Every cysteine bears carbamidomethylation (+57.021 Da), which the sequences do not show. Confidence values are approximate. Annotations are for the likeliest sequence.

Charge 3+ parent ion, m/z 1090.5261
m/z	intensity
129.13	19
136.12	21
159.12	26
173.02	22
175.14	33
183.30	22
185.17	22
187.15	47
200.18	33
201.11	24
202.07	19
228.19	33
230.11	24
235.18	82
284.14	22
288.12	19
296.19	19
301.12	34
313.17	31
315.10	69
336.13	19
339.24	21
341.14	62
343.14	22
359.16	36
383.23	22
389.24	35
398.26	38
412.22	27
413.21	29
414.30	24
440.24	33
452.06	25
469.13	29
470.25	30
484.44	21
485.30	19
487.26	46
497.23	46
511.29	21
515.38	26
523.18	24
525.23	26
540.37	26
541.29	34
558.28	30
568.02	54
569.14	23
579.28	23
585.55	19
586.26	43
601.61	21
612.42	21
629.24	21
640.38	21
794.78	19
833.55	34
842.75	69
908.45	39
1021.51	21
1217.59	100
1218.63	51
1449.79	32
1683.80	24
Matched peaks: 175.14 (y1 +R), 288.12 (y2 +I), 579.28 (y5 +SGF), 908.45 (y8 +TEV), 1021.51 (y9 +I), 511.29 (y9^2), 1217.59 (y11 +PV), 1449.79 (y13 +TM), 173.02 (b2 +GD), 230.11 (b3 +G), 359.16 (b4 +E), 487.26 (b5 +Q), 586.26 (b6 +V), 341.14 (b4-H2O), 469.13 (b5-H2O), 558.28 (a6), 629.24 (a7), 833.55 (b17-H2O^2 or y15-H2O^2), 842.75 (y15^2 or b17^2), 1683.80 (b17 or y15), 159.12 (Imm-W), 1218.63 (y11 M+1)
Proposed peptide: GDGEQVAGGETVANWDPHTMPVITEVSGFIR
P(correct): 0.99
Elemental formula: C142H217N39O48S
Bond coverage: 12 of 30
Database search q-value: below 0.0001
Neutral mass: 3268.556 Da
Stretches of unproven order: G1-D2, A7-H18, T19-M20, P21-V22, T24-V26, S27-F29

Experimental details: Material from Salmonella phage SPN3US was analysed. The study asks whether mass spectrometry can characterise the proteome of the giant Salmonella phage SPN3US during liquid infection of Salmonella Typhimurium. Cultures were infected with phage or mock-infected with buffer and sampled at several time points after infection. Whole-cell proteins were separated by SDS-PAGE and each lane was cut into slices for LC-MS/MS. Recorded for this sample: material: cells; medium: M9CA medium with glucose. Cleaved with trypsin. Mass spectrometer used: Orbitrap Fusion Lumos. The fragment scans are low resolution (about ±0.5 m/z).